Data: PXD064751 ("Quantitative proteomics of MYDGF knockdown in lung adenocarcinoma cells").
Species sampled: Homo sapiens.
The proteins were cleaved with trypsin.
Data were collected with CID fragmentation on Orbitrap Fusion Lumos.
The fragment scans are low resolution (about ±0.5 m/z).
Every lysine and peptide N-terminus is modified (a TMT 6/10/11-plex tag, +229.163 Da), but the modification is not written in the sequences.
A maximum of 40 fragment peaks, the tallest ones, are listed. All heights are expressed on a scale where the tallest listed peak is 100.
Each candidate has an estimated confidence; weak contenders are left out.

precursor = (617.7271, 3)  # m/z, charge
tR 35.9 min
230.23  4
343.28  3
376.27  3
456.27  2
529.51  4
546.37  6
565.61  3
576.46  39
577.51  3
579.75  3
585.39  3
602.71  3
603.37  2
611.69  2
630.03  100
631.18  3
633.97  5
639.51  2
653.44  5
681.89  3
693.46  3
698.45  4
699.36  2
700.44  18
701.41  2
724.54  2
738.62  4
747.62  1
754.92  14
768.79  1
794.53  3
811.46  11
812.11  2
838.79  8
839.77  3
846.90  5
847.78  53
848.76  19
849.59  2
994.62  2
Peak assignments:
376.27,y1 +K
546.37,y3 +GL
693.46,y4 +F
794.53,y5 +T
576.46,y6^2 +K
633.97,y7^2 +D
698.45,y8^2 +E
754.92,y9^2 +I
343.28,b1 +I
456.27,b2 +I
585.39,b3 +E
700.44,b4 +D
653.44,b7^2 +KTF
681.89,b8^2 +G
738.62,b9^2 +L
701.41,b4+i
Peptide candidates: {"IIEDKTFGLK": "99%"}
Calculated monoisotopic mass: 1850.1486 Da | Precursor mass error: +5.9 ppm | Protein: Zinc finger CCCH domain-containing protein 15 (ZC3H15, Q8WU90) | Position in protein: 23-32 | Protein's organism: Homo sapiens | Order not fixed by the main ion series: none